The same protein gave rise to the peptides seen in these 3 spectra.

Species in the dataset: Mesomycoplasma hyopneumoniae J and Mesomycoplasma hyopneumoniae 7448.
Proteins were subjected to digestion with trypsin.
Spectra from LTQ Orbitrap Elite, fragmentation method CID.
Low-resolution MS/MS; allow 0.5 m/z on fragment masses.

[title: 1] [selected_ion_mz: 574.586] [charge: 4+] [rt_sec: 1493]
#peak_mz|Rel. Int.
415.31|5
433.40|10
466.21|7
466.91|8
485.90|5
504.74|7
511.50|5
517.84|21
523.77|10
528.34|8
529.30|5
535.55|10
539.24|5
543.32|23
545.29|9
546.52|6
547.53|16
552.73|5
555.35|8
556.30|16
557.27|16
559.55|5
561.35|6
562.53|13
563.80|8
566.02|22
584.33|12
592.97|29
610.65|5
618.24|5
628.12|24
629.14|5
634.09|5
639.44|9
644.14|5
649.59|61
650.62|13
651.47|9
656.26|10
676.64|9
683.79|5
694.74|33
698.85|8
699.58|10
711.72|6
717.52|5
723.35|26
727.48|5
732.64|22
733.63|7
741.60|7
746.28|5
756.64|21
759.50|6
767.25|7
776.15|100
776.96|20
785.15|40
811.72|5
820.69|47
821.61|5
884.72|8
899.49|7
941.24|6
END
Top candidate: KTGQIQAGDVIDANKIRLNLK 0.99
Fragment annotation: 535.55 (y9++); 592.97 (y10++); 698.85 (y12++); 785.15 (y14++); 523.77 (y14+++); 820.69 (y15++); 941.24 (y17++); 723.35 (y20+++); 415.31 (b4); 528.34 (b5); 656.26 (b6); 727.48 (b7); 899.49 (b9); 556.30 (b11++); 776.15 (y14-H2O++); 639.44 (b6-NH3); 547.53 (b11-H2O++ or y15+++); 649.59 (y11++ or b13++); 756.64 (y6 or y13++); 884.72 (y7 or y16++)

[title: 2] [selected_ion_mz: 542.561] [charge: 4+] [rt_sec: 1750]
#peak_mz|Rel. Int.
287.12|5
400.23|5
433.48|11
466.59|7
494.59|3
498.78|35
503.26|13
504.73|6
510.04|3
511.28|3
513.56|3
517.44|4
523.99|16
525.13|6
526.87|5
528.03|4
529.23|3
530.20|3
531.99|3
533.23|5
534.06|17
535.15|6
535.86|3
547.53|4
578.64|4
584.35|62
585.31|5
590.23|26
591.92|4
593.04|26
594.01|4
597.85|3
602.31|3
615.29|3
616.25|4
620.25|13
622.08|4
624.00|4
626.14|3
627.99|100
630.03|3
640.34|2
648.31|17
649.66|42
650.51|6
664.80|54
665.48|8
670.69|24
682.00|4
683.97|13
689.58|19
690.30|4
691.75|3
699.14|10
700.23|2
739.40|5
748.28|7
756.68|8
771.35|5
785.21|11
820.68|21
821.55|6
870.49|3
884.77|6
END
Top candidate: TGQIQAGDVIDANKIRLNLK 0.99
Fragment annotation: 593.04 (y10++); 649.66 (y11++); 433.48 (y11+++); 699.14 (y12++); 785.21 (y14++); 523.99 (y14+++); 820.68 (y15++); 590.23 (y16+++); 627.99 (y17+++); 670.69 (y18+++); 689.58 (y19+++); 287.12 (b3); 400.23 (b4); 771.35 (b8); 870.49 (b9); 756.68 (y13++ or y6)

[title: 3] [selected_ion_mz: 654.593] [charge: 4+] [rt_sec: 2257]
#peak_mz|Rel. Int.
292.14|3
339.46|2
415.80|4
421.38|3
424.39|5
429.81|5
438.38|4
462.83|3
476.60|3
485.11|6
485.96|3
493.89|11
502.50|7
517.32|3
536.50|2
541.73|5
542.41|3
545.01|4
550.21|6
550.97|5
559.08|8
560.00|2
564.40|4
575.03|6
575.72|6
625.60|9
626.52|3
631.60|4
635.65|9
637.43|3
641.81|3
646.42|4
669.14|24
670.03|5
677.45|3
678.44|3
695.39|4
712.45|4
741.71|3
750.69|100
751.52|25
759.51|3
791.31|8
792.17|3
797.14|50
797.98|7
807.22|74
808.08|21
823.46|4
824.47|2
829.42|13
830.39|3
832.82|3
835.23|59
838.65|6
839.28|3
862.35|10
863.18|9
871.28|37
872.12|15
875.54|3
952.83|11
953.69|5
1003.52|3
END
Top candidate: INKNNQYQIYSTDIDKIFAQAK 0.99
Fragment annotation: 564.40 (y5); 677.45 (y6); 625.60 (y11++); 669.14 (y12++); 750.69 (y13++); 807.22 (y14++); 871.28 (y15++); 952.83 (y16++); 635.65 (y16+++); 797.14 (y20+++); 835.23 (y21+++); 712.45 (b6); 875.54 (b7); 1003.52 (b8); 559.08 (b9++); 695.39 (b6-NH3); 862.35 (y15-H2O++ or y15-NH3++)

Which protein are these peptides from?
Putative p76 membrane protein (MHJ_0494, Q4A9J1, Mesomycoplasma hyopneumoniae).

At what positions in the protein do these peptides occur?
KTGQIQAGDVIDANKIRLNLK (672-692), TGQIQAGDVIDANKIRLNLK (673-692), INKNNQYQIYSTDIDKIFAQAK (792-813).

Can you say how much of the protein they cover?
43 of 1427 residues, which is 3%.